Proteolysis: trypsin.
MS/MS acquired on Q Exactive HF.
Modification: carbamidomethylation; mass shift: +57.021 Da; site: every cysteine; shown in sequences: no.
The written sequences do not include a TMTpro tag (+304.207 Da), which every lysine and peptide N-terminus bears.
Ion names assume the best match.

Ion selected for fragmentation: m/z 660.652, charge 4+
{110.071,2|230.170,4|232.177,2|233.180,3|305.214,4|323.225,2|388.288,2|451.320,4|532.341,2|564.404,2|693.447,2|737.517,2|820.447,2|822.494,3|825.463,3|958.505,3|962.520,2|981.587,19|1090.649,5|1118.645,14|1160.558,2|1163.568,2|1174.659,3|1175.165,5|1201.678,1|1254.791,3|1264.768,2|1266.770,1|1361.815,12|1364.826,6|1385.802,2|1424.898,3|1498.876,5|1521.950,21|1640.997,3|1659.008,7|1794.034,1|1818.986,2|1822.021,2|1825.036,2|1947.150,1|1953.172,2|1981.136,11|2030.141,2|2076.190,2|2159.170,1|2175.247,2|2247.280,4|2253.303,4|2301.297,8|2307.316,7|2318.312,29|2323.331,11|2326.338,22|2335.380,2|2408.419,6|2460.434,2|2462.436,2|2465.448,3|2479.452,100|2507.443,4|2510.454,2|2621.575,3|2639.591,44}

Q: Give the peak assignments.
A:
- 451.320: y1 +K
- 564.404: y2 +L
- 693.447: y3 +E
- 822.494: y4 +E
- 1254.791: y5 +K
- 1424.898: y7 +GI
- 1521.950: y8 +P
- 1659.008: y9 +H
- 737.517: b1 +K
- 981.587: b3 +ED
- 1118.645: b4 +H
- 1385.802: b7 +PGI
- 1947.150: b9 +KE
- 2076.190: b10 +E
- 1640.997: y9-H2O
- 1090.649: a4
- 2639.591: prec
- 110.071: Imm-H
- 305.214: tag ion

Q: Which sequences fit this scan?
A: KEDHPGIKEELK (prob. 99%)

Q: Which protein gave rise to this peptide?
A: Glutathione S-transferase omega-1 (Gsto1, Q9Z339), residues 136 to 147.